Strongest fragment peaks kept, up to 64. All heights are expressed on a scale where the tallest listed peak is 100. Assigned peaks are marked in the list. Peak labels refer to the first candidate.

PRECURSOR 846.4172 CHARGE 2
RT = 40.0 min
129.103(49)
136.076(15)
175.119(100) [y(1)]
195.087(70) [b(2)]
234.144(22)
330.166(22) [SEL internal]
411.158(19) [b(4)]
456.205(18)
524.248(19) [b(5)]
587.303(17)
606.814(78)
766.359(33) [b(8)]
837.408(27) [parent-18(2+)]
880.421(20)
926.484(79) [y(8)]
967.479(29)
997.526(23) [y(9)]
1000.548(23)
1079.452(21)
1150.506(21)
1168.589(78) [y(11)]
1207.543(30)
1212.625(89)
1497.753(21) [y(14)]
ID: HGSELGNAPAHALFDR
Confidence: fairly high, 90%
Elemental formula: C73H110N24O23 | Error: +1.3 ppm | Intensity explained: 53% | Backbone bonds with an ion: 6 of 15 | Neutral mass: 1690.820 Da

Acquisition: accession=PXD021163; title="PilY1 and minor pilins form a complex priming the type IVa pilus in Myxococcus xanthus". The sample is from Myxococcus xanthus DK 1622. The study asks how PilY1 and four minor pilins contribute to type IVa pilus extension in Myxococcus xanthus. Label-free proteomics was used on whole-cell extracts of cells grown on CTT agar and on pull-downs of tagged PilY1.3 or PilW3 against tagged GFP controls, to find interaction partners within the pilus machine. The proteins had been digested by trypsin. Acquired on Q Exactive.